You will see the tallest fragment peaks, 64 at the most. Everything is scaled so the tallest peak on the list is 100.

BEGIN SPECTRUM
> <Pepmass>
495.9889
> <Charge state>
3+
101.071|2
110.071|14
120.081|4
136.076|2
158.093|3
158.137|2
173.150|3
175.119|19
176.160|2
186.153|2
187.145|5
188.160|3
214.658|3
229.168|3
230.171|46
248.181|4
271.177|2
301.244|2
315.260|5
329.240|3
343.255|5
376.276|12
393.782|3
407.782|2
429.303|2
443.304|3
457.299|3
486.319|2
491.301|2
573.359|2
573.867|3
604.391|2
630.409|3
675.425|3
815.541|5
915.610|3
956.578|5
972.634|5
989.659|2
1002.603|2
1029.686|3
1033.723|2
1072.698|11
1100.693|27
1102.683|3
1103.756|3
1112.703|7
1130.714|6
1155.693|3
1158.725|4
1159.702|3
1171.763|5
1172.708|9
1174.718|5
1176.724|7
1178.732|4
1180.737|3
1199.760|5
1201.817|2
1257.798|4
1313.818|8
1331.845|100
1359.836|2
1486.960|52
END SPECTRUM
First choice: (tmt)-VEK(tmt)VGQVIR (90%)
Modified residues: a TMT 6/10/11-plex tag on the N-terminus and a TMT 6/10/11-plex tag on K3; Formula: C61[13C]8H122N16[15N]2O17; Calculated monoisotopic mass: 1484.9444 Da; Precursor error: +0.3 ppm; Protein: Rab GDP dissociation inhibitor beta (GDI2, P50395); Residues: 291-299; Protein's organism: Homo sapiens; Measured neutral mass: 1484.945 Da
What each peak is:
230.17	whole tag
175.12	y1
815.54	b3
329.24	b1
158.09	y1-17
1180.74	b7-18
486.32	b5(2+)
271.18	y2-17
101.07	imm. Q
301.24	a1

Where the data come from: The specimen is from Homo sapiens. The sample: strain: iPSC line with NKX2-1 GFP and SFTPC tdTomato reporters; material: iPSC-derived alveolar epithelial type 2 cells; genotype: doxycycline-inducible KRAS G12D in AAVS1; extract: whole proteome; tmt mix: doxycycline vs vehicle. Digested with trypsin. The mass spectrometer was Q Exactive HF-X. Peaks come from MaxQuant's processed lists, in which most multiply charged fragments are given as 1+.